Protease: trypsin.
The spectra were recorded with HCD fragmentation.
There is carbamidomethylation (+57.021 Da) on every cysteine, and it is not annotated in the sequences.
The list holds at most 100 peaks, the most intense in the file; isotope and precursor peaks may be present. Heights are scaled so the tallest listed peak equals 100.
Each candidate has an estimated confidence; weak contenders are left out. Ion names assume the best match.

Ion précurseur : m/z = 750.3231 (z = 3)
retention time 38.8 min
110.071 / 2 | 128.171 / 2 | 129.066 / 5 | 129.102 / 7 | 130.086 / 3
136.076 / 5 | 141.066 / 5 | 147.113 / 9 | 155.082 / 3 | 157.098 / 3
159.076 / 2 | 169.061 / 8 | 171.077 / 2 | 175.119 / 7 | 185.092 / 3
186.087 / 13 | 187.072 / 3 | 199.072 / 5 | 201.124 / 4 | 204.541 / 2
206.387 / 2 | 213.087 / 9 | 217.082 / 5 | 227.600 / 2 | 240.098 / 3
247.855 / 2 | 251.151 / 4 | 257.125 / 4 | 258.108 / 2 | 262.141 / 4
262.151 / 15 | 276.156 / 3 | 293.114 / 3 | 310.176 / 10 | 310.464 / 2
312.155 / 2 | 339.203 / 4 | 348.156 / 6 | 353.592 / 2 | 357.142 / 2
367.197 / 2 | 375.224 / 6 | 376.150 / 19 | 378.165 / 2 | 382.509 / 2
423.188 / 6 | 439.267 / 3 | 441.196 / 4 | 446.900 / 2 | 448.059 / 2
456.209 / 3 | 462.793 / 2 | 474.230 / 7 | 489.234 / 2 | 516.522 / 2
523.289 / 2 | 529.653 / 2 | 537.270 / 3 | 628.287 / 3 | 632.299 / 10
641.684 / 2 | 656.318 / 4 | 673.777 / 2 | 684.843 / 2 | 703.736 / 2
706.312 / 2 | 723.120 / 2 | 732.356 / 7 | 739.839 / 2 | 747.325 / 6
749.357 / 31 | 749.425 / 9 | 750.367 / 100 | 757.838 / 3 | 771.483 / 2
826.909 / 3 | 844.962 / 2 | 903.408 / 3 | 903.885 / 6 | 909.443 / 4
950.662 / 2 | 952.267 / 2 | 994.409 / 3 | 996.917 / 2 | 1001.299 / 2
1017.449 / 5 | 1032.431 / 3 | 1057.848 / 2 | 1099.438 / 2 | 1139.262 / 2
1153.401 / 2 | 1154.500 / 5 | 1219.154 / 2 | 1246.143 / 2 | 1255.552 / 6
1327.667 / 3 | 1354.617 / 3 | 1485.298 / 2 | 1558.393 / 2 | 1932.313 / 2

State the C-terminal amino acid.
Arginine, R.

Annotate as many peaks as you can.
175.119 y1 +R | 262.151 y2 +S | 474.230 y4 +PD | 632.299 y6 +SA | 747.325 y7 +N[+0.9840] | 903.408 y9 +GV | 1017.449 y10 +N | 1154.500 y11 +H | 1255.552 y12 +T | 628.287 y12^2 | 1354.617 y13 +V | 757.838 y14^2 +C | 903.885 y16^2 +YE | 996.917 y18^2 +GE | 1032.431 y19^2 +A | 186.087 b2 +GQ | 257.125 b3 +A | 994.409 b9 | 673.777 b12^2 +THN | 169.061 b2-NH3 | 240.098 b3-NH3 | 258.108 int(AGE) | 110.071 immonium H | 136.076 immonium Y

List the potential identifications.
GQAGEYECVTHNGVN[+0.9840]SAPDSR - 99%

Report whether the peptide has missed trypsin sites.
None.

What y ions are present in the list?
y1, y2, y4, y6, y7, y9, y10, y11, y12, y13, y14, y16, y18 and y19.

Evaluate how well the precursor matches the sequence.
Taking 750.3223 as the calculated m/z, the error equals +1.1 ppm.

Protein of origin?
IgLON family member 5 (IGLON5, A6NGN9), residues 188 to 208.